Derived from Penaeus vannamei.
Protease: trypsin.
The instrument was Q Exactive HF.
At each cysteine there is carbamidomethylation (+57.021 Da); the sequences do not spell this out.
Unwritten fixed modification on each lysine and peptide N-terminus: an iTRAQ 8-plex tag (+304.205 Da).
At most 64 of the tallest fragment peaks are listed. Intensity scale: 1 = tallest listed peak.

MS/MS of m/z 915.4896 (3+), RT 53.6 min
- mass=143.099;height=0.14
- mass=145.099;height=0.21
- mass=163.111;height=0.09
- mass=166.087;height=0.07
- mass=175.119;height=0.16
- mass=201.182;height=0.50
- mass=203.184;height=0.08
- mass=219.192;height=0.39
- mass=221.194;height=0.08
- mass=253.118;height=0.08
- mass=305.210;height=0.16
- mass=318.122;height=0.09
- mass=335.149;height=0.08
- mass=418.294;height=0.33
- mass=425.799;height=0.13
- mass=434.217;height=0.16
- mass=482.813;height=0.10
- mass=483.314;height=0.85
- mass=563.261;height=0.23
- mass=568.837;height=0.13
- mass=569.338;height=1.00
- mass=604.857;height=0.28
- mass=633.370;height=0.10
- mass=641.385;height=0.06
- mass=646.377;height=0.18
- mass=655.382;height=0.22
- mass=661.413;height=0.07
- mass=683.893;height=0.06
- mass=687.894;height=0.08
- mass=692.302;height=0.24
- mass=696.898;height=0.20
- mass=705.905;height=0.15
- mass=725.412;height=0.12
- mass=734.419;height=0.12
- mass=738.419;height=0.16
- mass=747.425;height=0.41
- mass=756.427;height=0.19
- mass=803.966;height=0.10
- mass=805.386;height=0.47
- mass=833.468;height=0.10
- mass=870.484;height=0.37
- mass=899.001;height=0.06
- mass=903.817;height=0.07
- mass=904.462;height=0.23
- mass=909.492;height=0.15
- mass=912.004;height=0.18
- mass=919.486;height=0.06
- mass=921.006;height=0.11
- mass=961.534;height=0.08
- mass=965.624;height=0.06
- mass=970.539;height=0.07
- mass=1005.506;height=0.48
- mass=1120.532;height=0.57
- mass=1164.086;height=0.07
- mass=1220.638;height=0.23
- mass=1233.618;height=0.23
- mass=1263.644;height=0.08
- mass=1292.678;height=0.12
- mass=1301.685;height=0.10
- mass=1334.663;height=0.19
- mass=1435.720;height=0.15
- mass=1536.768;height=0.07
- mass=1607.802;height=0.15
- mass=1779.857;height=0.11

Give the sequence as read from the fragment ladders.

With a charge of 3+, the precursor at m/z 915.4896 amounts to 2743.447 Da as a neutral molecule.

y series, C-terminal residue first, counted from water plus a proton (19.018):
y1 175.119: +156.101 = R
y2 335.149: +160.030 = C(+57.02)
y3 434.217: +99.068 = V
y4 563.261: +129.044 = E
y5 692.302: +129.041 = E
y6 805.386: +113.084 = L/I
y7 904.462: +99.076 = V
y8 1005.506: +101.044 = T
y9 1120.532: +115.026 = D
y10 1233.618: +113.086 = L/I
y11 1334.663: +101.045 = T
y12 1435.720: +101.057 = T
y13 1536.768: +101.048 = T
y14 1607.802: +71.034 = A
y16 1779.857: +172.055 = possibly D + G
Mass difference, last y ion to MH+: 964.60 = an unread stretch

Start at 1.007 (a proton) and follow the b series from the N-terminus:
b1 418.294: +417.287 = L/I with the terminal +304.21
b3 965.624: +547.330 = possibly D + K(+304.21)

Sequence with mass gaps: L(547.330 Da)(172.055 Da)ATTTLDTVLEEVCR. L = Leu or Ile.

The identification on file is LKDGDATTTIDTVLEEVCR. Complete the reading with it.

547.330 Da is K(+304.21)D, whose residues add up to 547.327.
172.055 Da is GD, whose residues add up to 172.048.
The peptide's calculated mass is 2743.452 Da.

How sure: secure
Labelled peaks: 175.119 is y1; 335.149 is y2; 434.217 is y3; 563.261 is y4; 692.302 is y5; 805.386 is y6; 904.462 is y7; 1005.506 is y8; 1120.532 is y9; 1233.618 is y10; 1334.663 is y11; 1435.720 is y12; 1536.768 is y13; 1607.802 is y14; 1779.857 is y16; 1164.086 is y18²⁺; 418.294 is b1; 425.799 is b2²⁺; 965.624 is b3; 483.314 is b3²⁺; 569.338 is b5²⁺; 604.857 is b6²⁺; 655.382 is b7²⁺; 705.905 is b8²⁺; 756.427 is b9²⁺; 870.484 is b11²⁺; 921.006 is b12²⁺; 970.539 is b13²⁺; 318.122 is y2-NH3; 646.377 is b7-H2O²⁺; 696.898 is b8-H2O²⁺; 747.425 is b9-H2O²⁺; 803.966 is b10-H2O²⁺; 912.004 is b12-H2O²⁺; 961.534 is b13-H2O²⁺; 909.492 is prec-H2O³⁺; 305.210 is cleaved tag